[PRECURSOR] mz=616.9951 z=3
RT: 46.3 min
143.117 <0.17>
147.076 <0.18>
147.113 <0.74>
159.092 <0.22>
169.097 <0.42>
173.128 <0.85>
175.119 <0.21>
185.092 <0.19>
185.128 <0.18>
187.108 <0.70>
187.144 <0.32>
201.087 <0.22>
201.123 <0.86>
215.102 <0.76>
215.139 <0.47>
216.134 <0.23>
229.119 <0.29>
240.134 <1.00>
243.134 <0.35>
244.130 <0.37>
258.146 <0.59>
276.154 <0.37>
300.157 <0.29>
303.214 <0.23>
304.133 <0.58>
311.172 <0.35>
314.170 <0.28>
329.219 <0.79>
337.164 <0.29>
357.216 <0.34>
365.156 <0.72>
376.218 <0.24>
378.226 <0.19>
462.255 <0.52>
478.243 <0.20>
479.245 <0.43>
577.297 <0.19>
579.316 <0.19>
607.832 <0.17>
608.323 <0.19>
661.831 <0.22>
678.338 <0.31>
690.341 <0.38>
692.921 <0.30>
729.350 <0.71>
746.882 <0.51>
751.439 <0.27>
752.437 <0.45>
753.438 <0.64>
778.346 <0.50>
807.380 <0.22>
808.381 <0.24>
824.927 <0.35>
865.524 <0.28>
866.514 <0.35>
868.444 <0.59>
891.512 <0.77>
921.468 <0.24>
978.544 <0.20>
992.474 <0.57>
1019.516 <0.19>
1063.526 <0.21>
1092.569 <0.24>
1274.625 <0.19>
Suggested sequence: ISGVIGPYRETVDSVEK, confident
Modified residues: none; Molecular formula: C81H133N21O28; Theoretical neutral mass: 1847.9629 Da; Mass error: +0.3 ppm; Source protein: Laminin subunit beta-1 (LAMB1, F1MNT4); Taxon: Bos taurus; Observed mass: 1847.963 Da
Peak annotations: y1+ 147.113 | a2+ 173.128 | b2+ 201.123 | b3-H2O+ 240.134 | internal SGV 244.130 | b3+ 258.146 | y2+ 276.154 | a4+ 329.219 | b4+ 357.216 | y4+ 462.255 | y11++ 661.831 | y12++ 690.341 | y13++ 746.882 | y15++ 824.927 | y16++ 868.444

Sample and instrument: Source organism: Bos taurus. Recorded for this sample: material: anterior pituitary; time: 21 weeks of age. Proteolysis: trypsin. Acquisition details: instrument Q Exactive HF, fragmentation HCD.